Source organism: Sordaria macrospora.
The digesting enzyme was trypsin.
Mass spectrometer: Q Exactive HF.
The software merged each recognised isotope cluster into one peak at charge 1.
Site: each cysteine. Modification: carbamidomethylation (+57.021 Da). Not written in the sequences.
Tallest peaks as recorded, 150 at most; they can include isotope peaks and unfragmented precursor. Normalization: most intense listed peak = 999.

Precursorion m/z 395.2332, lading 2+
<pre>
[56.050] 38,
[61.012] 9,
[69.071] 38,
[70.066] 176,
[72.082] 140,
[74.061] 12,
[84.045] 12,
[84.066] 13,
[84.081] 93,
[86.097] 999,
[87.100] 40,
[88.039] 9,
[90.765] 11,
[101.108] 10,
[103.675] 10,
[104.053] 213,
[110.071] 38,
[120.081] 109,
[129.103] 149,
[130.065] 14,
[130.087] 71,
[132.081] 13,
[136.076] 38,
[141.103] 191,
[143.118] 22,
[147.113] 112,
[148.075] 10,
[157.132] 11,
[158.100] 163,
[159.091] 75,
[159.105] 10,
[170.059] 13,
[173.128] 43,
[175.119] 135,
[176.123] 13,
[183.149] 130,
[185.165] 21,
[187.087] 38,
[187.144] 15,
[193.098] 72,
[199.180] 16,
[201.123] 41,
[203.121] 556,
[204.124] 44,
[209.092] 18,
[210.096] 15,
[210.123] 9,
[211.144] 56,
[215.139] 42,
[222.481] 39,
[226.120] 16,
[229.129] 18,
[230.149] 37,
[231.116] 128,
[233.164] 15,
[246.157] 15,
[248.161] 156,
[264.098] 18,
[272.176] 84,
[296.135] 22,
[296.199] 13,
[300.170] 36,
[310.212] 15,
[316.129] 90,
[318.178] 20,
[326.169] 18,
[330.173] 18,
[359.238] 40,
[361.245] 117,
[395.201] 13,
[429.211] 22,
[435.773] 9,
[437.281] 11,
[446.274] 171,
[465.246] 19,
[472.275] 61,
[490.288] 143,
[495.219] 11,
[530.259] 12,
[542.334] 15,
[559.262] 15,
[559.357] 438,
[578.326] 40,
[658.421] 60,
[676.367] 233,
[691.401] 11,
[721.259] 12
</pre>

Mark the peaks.
175.12,y1 +R
246.16,y2 +A
359.24,y3 +L
446.27,y4 +S
559.36,y5 +L
658.42,y6 +V
231.12,b2 +MV
229.13,y2-NH3
542.33,y5-NH3
203.12,a2
173.13,LS-CO internal
201.12,LS internal
72.08,imm. V
86.10,imm. L/I
104.05,imm. M
87.10,imm. L/I isotope
176.12,y1 isotope
204.12,a2 isotope

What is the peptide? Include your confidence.
MVLSLAR
Posterior probability: 99%
Other possibilities: none

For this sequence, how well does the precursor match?
Theoretical m/z 395.2362; mass error -7.6 ppm.

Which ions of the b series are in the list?
b2.

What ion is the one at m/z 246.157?
m/z 246.157 = y2; the last 2 residues (AR), charge 1+.

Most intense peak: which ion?
For m/z 86.097, the assignment is imm. L/I: the immonium ion of leucine or isoleucine.